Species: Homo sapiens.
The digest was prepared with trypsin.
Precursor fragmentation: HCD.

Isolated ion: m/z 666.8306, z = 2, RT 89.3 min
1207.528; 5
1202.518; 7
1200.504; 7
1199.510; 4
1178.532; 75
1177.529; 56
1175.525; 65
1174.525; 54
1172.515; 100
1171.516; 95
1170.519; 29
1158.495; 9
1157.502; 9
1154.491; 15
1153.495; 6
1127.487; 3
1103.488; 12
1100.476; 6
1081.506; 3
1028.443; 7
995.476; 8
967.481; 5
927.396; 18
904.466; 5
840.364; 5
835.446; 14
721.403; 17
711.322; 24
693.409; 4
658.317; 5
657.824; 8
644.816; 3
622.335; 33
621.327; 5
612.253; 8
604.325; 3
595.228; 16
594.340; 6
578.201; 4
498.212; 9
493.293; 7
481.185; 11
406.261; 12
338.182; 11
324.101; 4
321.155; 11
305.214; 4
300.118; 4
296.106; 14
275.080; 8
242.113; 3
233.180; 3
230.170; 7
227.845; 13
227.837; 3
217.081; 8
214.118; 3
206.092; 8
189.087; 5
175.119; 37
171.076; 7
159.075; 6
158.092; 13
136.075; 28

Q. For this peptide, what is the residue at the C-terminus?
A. R, arginine.

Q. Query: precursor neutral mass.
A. 1331.647 Da, found by subtracting 1.00728 from the m/z and multiplying the difference by 2.

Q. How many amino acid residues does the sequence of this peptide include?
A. The peptide is 8 residues long.

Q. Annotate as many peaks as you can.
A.
mz,ion
175.119,y1 +R
338.182,y2 +Y
498.212,y3 +C(+57.02)
612.253,y4 +N
711.322,y5 +V
840.364,y6 +E
927.396,y7 +S
406.261,b1 +(+304.21)-T
493.293,b2 +S
622.335,b3 +E
721.403,b4 +V
835.446,b5 +N
995.476,b6 +C(+57.02)
158.092,y1-NH3
321.155,y2-NH3
481.185,y3-NH3
595.228,y4-NH3
604.325,b3-H2O
594.340,a3
693.409,a4
967.481,a6
657.824,prec-H2O++
658.317,prec-NH3++
136.075,immonium Y
305.214,tag ion

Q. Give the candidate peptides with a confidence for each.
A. (+304.21)-TSEVNC(+57.02)YR
Est. probability: 99%

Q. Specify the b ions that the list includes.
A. b1, b2, b3, b4, b5 and b6.